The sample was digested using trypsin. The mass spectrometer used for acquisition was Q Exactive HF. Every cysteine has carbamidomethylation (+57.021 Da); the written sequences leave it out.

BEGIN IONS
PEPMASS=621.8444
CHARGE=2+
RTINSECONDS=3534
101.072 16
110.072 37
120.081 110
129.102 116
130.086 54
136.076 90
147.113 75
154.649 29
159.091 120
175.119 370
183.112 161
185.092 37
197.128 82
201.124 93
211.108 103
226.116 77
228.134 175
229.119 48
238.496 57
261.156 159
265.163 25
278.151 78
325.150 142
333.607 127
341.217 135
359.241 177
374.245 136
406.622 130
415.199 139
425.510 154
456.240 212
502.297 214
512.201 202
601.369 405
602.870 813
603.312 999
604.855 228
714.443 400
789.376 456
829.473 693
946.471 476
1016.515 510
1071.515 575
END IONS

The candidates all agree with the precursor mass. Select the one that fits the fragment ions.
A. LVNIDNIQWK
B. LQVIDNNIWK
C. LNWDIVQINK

C, sequence LNWDIVQINK.

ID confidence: 0.99
Fragment annotation:
101.072 → imm Q
129.102 → y1-H2O
130.086 → y1-NH3
147.113 → y1
159.091 → imm W
211.108 → b2-NH3
228.134 → b2
261.156 → y2
341.217 → IVQ internal
374.245 → y3
415.199 → WDI internal
502.297 → y4
601.369 → y5
714.443 → y6
829.473 → y7